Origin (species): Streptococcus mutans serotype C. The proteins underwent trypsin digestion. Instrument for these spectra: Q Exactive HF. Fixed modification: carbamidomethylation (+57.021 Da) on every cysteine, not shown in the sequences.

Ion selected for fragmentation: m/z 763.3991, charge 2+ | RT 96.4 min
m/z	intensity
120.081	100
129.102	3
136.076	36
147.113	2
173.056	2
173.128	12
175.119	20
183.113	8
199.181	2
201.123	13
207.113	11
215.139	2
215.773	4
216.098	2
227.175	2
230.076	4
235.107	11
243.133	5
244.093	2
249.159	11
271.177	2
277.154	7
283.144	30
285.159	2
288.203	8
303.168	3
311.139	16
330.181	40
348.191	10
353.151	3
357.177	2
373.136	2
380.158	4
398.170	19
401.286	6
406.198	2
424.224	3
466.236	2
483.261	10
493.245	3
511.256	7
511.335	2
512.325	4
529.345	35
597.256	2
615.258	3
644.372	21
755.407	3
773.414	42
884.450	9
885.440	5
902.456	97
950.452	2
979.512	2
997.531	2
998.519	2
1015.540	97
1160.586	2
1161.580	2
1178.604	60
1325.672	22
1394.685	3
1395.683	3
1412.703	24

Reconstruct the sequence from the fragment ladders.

The precursor has m/z 763.3991 and charge 2+, which gives a neutral mass of 1524.784 Da.

With water plus a proton (19.018) as the starting point, the y ladder from the C-terminus reads:
y1 175.119: +156.101 = R
y2 288.203: +113.084 = L/I
y3 401.286: +113.083 = L/I
y4 529.345: +128.059 = Q
y5 644.372: +115.027 = D
y6 773.414: +129.042 = E
y7 902.456: +129.042 = E
y8 1015.540: +113.084 = L/I
y9 1178.604: +163.064 = Y
y10 1325.672: +147.068 = F
y11 1412.703: +87.031 = S
From: last y ion; to: whole peptide (MH+); difference: 113.09 = L/I

b ladder from the N-terminus, baseline proton = 1.007:
b2 201.123: +200.116 = a gap that could be L/I + S, or T + V
b3 348.191: +147.068 = F
b4 511.256: +163.065 = Y

We match the spectrum to ISFYLEEDQLLR, calculated mass 1524.782 Da. The ladders do not distinguish L from I.

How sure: high, 99%
Matched peaks: 120.081 [Imm-F], 136.076 [Imm-Y], 173.128 [a2], 175.119 [y1], 183.113 [b2-H2O], 199.181 [int LL-CO], 201.123 [b2], 207.113 [int SF-CO], 215.139 [int LE-CO], 216.098 [int DQ-CO], 227.175 [int LL], 235.107 [int SF], 243.133 [int LE], 244.093 [int DQ], 249.159 [int YL-CO], 271.177 [y2-NH3], 277.154 [int YL], 283.144 [int FY-CO], 288.203 [y2], 311.139 [int FY], 330.181 [b3-H2O], 348.191 [b3], 357.177 [int DQL], 373.136 [int EDQ], 380.158 [int SFY-H2O], 398.170 [int SFY], 401.286 [y3], 406.198 [int YLE], 424.224 [int FYL], 483.261 [a4], 493.245 [b4-H2O], 511.256 [b4], 511.335 [y4-H2O], 529.345 [y4], 644.372 [y5], 755.407 [y6-H2O], 773.414 [y6], 884.450 [y7-H2O], 902.456 [y7], 997.531 [y8-H2O], 998.519 [y8-NH3], 1015.540 [y8], 1160.586 [y9-H2O], 1161.580 [y9-NH3], 1178.604 [y9], 1325.672 [y10], 1394.685 [y11-H2O], 1395.683 [y11-NH3], 1412.703 [y11]